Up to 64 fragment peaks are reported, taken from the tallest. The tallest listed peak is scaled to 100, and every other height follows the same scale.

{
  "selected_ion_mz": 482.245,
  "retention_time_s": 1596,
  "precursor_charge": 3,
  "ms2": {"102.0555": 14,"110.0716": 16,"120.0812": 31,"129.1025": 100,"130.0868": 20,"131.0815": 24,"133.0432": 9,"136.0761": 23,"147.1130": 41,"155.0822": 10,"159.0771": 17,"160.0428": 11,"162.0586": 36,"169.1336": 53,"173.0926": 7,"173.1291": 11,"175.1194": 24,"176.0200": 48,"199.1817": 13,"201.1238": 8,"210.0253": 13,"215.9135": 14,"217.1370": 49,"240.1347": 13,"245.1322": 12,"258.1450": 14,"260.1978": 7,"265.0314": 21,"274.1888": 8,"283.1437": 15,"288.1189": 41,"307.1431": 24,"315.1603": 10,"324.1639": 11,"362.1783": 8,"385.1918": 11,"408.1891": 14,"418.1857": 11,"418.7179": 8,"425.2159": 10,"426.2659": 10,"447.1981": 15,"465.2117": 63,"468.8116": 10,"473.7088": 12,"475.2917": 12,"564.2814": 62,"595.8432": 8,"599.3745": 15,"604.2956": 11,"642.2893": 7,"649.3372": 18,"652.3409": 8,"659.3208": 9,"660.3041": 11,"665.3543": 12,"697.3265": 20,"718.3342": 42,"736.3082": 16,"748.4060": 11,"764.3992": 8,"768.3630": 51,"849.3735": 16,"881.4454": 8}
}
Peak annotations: 147.11 = y1+, 307.14 = y2+, 408.19 = y3+, 465.21 = y4+, 564.28 = y5+, 748.41 = y7+, 425.22 = b4+, 697.33 = b7+, 768.36 = b8+, 881.45 = b9+, 129.10 = y1-H2O+, 130.09 = y1-NH3+, 447.20 = y4-H2O+, 283.14 = b6-H2O++, 240.13 = VGT-H2O internal, 258.15 = VGT internal, 324.16 = VHS internal, 110.07 = imm. H, 133.04 = imm. C(cam)
Proposed peptide: STVHSANALVGTC(+57.02)K
Certainty: 99%
Monoisotopic mass: 1443.7140 Da | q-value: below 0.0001 | Organism: Ectocarpus siliculosus

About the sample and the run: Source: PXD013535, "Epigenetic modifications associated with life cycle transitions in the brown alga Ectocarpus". Sample: Ectocarpus siliculosus. Recorded for this sample: strain: Ec32; material: histones from isolated nuclei; extract: acid-extracted histones, SDS-PAGE gel band, protease digest. Cleaved with trypsin. Which instrument and fragmentation? Q Exactive HF-X and HCD.